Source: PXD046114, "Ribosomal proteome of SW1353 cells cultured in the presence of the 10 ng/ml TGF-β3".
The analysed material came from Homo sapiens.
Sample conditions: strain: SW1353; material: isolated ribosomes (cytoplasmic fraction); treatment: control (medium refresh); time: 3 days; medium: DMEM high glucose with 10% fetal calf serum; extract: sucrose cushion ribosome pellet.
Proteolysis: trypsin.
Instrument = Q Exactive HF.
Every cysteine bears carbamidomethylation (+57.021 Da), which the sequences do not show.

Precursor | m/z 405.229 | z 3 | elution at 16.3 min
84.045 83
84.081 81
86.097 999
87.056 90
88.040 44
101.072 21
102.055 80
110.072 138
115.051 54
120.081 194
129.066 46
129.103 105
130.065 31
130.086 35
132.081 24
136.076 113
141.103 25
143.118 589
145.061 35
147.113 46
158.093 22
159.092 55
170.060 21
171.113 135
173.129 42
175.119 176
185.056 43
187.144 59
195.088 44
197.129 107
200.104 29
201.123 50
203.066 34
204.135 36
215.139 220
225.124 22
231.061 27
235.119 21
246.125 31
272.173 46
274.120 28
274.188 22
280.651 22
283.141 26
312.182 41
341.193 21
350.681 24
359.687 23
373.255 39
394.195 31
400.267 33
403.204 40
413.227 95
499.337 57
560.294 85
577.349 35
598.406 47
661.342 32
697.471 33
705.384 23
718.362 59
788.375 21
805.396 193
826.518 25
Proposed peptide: GGSWEVVVKPR
Confidence: 0.90
Competing matches: n/a
Modified residues: none
Elemental formula: C55H88N16O15
Calculated mass: 1212.6615 Da
Matched intensity: 17%
Bond coverage: 8 of 10
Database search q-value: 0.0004
Source protein: Paraneoplastic antigen-like protein 5 (PNMA5, Q96PV4)
Position in protein: 86-96
Protein's organism: Homo sapiens
Observed mass: 1212.665 Da
Residues the ladder does not order: S3-W4
Peak labels: 175.119 is y1; 87.056 is a2; 84.045 is imm(E-H2O); 84.081 is imm(K-NH3); 102.055 is imm(E); 499.337 is y4; 159.092 is imm(W); 115.051 is b2; 598.406 is y5; 272.173 is y2; 400.267 is y3; 697.471 is y6; 826.518 is y7; 158.093 is y1-NH3